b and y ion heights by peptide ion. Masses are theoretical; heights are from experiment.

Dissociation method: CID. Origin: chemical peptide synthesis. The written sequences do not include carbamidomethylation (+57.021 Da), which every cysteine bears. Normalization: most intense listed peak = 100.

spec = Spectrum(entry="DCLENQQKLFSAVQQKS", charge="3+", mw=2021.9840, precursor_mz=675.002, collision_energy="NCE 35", mz=[234.145, 276.065, 295.169, 362.203, 374.203, 389.149, 447.738, 490.262, 504.280, 518.192, 565.269, 568.327, 589.330, 632.234, 632.356, 638.803, 660.367, 682.319, 696.386, 717.838, 747.400, 753.407, 760.293, 767.372, 817.928, 831.401, 874.471, 888.352, 894.468, 895.431, 954.486, 959.478, 1007.552, 1016.447, 1129.531, 1135.647, 1263.706, 1276.599, 1363.631, 1391.764, 1434.668, 1533.737, 1661.795], intensity=[4, 7, 1, 5, 2, 5, 6, 15, 2, 7, 39, 7, 25, 15, 15, 52, 25, 13, 8, 21, 51, 21, 8, 52, 38, 35, 64, 14, 29, 100, 1, 41, 3, 7, 8, 1, 1, 4, 1, 1, 1, 3, 1], annotation=["y2", "b2", "y5(2+)", "y3", "y7(2+)", "b3", "y8(2+)", "y4", "y9(2+)", "b4", "b9(2+)", "y10(2+)", "y5", "b5", "y11(2+)", "b10(2+)", "y6", "b11(2+)", "y12(2+)", "b12(2+)", "y7", "y13(2+)", "b6", "b13(2+)", "y14(2+)", "b14(2+)", "y15(2+)", "b7", "y8", "b15(2+)", "y16(2+)", "b16(2+)", "y9", "b8", "b9", "y10", "y11", "b10", "b11", "y12", "b12", "b13", "b14"])

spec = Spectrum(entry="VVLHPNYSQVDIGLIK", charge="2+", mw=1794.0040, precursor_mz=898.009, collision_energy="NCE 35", mz=[260.197, 312.228, 373.281, 430.302, 443.274, 449.287, 455.743, 519.772, 543.386, 546.340, 568.322, 569.306, 626.820, 658.413, 660.383, 673.869, 683.362, 711.872, 742.399, 757.482, 768.414, 798.941, 823.446, 824.956, 848.475, 885.540, 910.478, 972.572, 1038.537, 1135.636, 1137.605, 1249.679, 1252.632, 1346.731, 1365.716, 1422.738, 1483.790, 1535.822, 1596.874, 1648.906], intensity=[1, 1, 1, 5, 1, 18, 1, 1, 23, 1, 1, 1, 4, 4, 2, 9, 1, 13, 22, 3, 5, 12, 5, 3, 5, 1, 1, 6, 3, 5, 6, 7, 33, 100, 7, 5, 4, 7, 1, 3], annotation=["y2", "b3", "y3", "y4", "y8(2+)", "b4", "b8(2+)", "b9(2+)", "y5", "b5", "y10(2+)", "b10(2+)", "b11(2+)", "y6", "b6", "y12(2+)", "b12(2+)", "b13(2+)", "y13(2+)", "y7", "b14(2+)", "y14(2+)", "b7", "b15(2+)", "y15(2+)", "y8", "b8", "y9", "b9", "y10", "b10", "y11", "b11", "y12", "b12", "b13", "y13", "b14", "y14", "b15"])

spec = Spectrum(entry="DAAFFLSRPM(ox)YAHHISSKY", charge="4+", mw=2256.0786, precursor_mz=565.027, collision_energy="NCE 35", mz=[182.081, 187.071, 199.108, 245.466, 258.108, 291.152, 299.166, 310.176, 367.695, 369.186, 397.208, 405.177, 418.197, 436.225, 454.735, 471.743, 484.240, 503.261, 508.575, 552.245, 553.275, 554.261, 569.287, 597.324, 626.793, 658.311, 665.329, 675.319, 693.829, 714.691, 734.383, 752.361, 753.370, 762.359, 796.886, 830.888, 853.428, 871.442, 887.430, 908.462, 926.962, 942.479, 974.462, 1000.496, 1005.515, 1038.510, 1071.533, 1105.542, 1349.631], intensity=[7, 38, 1, 1, 70, 1, 1, 1, 4, 1, 2, 47, 1, 3, 8, 3, 5, 100, 5, 27, 13, 6, 69, 10, 3, 3, 22, 82, 5, 4, 6, 14, 9, 9, 2, 1, 4, 1, 1, 3, 4, 1, 1, 1, 1, 1, 1, 1, 1], annotation=["y1", "b2", "y3(2+)", "y6(3+)", "b3", "y7(3+)", "y5(2+)", "y2", "y6(2+)", "y9(3+)", "y3", "b4", "y10(3+)", "y7(2+)", "b8(2+)", "y8(2+)", "y4", "b9(2+)", "b13(3+)", "b5", "y9(2+)", "b14(3+)", "y14(3+)", "y5", "y10(2+)", "b11(2+)", "b6", "y11(2+)", "b12(2+)", "y18(3+)", "y6", "b7", "y12(2+)", "b13(2+)", "y13(2+)", "b14(2+)", "y14(2+)", "y7", "b15(2+)", "b8", "y15(2+)", "y8", "b17(2+)", "y16(2+)", "b9", "b18(2+)", "y18(2+)", "y9", "y11"])

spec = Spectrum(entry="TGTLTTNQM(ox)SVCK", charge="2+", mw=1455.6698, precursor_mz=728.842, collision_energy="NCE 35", mz=[260.124, 307.143, 373.208, 406.212, 441.694, 474.256, 493.244, 542.742, 575.304, 599.284, 689.346, 768.338, 817.405, 882.381, 964.440, 983.428, 1051.472, 1084.476, 1150.541, 1197.560, 1298.608, 1310.572], intensity=[11, 42, 11, 9, 1, 14, 40, 6, 7, 33, 15, 27, 5, 62, 12, 100, 4, 100, 22, 10, 1, 16], annotation=["b3", "y2", "b4", "y3", "y7(2+)", "b5", "y4", "y9(2+)", "b6", "y10(2+)", "b7", "y6", "b8", "y7", "b9", "y8", "b10", "y9", "b11", "y10", "y11", "b12"])

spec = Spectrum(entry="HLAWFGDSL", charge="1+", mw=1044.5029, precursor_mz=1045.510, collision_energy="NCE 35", mz=[322.187, 334.161, 391.182, 508.267, 538.251, 655.335, 712.357, 724.330, 795.367, 827.383, 908.451, 914.416], intensity=[6, 1, 2, 20, 16, 31, 15, 23, 21, 59, 7, 100], annotation=["b3", "y3", "y4", "b4", "y5", "b5", "b6", "y6", "y7", "b7", "y8", "b8"])

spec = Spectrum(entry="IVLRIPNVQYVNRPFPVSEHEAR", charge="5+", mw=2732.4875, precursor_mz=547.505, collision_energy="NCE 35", mz=[175.119, 188.103, 213.160, 214.438, 241.676, 243.449, 246.156, 256.632, 298.218, 308.823, 321.154, 326.244, 346.745, 364.670, 375.199, 390.196, 403.766, 414.204, 442.230, 453.300, 480.244, 482.345, 512.258, 513.267, 517.329, 522.647, 536.265, 567.622, 584.791, 595.429, 598.861, 643.331, 648.395, 662.841, 669.395, 681.345, 692.482, 698.405, 713.696, 719.863, 728.332, 741.420, 751.391, 769.397, 783.467, 787.106, 803.424, 806.525, 827.401, 830.120, 850.929, 905.528, 905.593, 924.453, 954.054, 1033.652, 1126.582, 1168.575, 1196.715], intensity=[1, 1, 34, 4, 2, 2, 3, 2, 2, 1, 1, 2, 1, 4, 4, 2, 8, 1, 3, 32, 12, 13, 7, 23, 17, 3, 15, 100, 2, 16, 8, 21, 11, 4, 5, 6, 3, 3, 13, 4, 10, 1, 3, 6, 3, 1, 1, 10, 1, 1, 18, 5, 5, 1, 1, 1, 1, 1, 1], annotation=["y1", "y3(2+)", "b2", "y5(3+)", "b4(2+)", "y6(3+)", "y2", "y4(2+)", "b5(2+)", "y8(3+)", "y5(2+)", "b3", "b6(2+)", "y6(2+)", "y3", "y10(3+)", "b7(2+)", "y7(2+)", "y11(3+)", "b8(2+)", "y12(3+)", "b4", "y4", "y13(3+)", "b9(2+)", "b13(3+)", "y9(2+)", "y14(3+)", "y10(2+)", "b5", "b10(2+)", "y16(3+)", "b11(2+)", "y11(2+)", "b17(3+)", "y17(3+)", "b6", "b18(3+)", "y18(3+)", "y12(2+)", "y6", "b19(3+)", "y19(3+)", "y13(2+)", "b13(2+)", "b20(3+)", "y20(3+)", "b7", "y7", "b21(3+)", "y14(2+)", "b15(2+)", "b8", "y8", "b16(2+)", "b9", "y19(2+)", "y10", "b10"])

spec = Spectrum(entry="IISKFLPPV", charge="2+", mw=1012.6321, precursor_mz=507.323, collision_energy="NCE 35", mz=[215.139, 227.175, 295.189, 312.192, 314.207, 394.239, 400.257, 425.276, 442.302, 448.784, 450.781, 572.344, 589.371, 700.439, 702.455, 787.471, 799.508, 896.560, 900.555], intensity=[15, 14, 1, 100, 1, 1, 3, 2, 1, 22, 1, 1, 1, 1, 97, 54, 10, 1, 1], annotation=["y2", "b2", "b5(2+)", "y3", "b3", "y7(2+)", "b7(2+)", "y4", "b4", "b8(2+)", "y8(2+)", "y5", "b5", "y6", "b6", "y7", "b7", "b8", "y8"])